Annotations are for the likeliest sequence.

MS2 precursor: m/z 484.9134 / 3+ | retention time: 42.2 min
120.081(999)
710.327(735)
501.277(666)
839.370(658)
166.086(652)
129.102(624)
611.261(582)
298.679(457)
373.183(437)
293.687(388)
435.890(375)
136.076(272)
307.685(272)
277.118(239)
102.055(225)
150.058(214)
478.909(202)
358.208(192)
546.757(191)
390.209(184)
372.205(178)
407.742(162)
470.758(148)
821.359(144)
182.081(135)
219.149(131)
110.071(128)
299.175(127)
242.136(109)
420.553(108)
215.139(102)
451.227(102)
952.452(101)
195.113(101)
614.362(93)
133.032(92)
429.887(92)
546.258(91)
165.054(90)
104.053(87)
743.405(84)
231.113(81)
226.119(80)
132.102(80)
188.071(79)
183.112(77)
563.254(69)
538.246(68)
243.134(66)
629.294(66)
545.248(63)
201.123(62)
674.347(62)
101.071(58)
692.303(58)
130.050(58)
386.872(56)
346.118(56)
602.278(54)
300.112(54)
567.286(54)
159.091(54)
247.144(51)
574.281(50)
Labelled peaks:
166.086  y1
451.227  y3
226.119  y3^2
611.261  y4
710.327  y5
839.370  y6
952.452  y7
373.183  b3
501.277  b4
614.362  b5
307.685  b5^2
743.405  b6
372.205  b6^2
277.118  y2-H2O
821.359  y6-H2O
242.136  b4-H2O^2
298.679  b5-H2O^2
478.909  parent-H2O^3
215.139  internal-LE-CO
243.134  internal-LE
545.248  internal-EVC(cam)R
102.055  Imm-E
120.081  Imm-F
Possible peptides:
- RTDKLEVC(cam)REF 0.99
Mods: carbamidomethylation on C8; Chemical formula: C61H101N19O20S; Calculated mass: 1451.7191 Da; Cleavages seen: 7 of 10; Protein: Muscleblind-like protein 2 (MBNL2, Q5VZF2); Position in protein: 175-185; Protein's organism: Homo sapiens; Observed mass: 1451.718 Da; Residues whose order the peaks leave open: R1-D3, R9-E10

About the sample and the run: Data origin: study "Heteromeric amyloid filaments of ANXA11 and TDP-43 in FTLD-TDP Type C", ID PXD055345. Sample from Homo sapiens. Recorded for this sample: material: prefrontal cortex, sarkosyl-insoluble filament extract; clinical group: FTLD-TDP type C; extract: sarkosyl-insoluble, chymotrypsin digest; fraction: 2. The digest was prepared with chymotrypsin. Recorded with HCD fragmentation (instrument: Q Exactive Plus).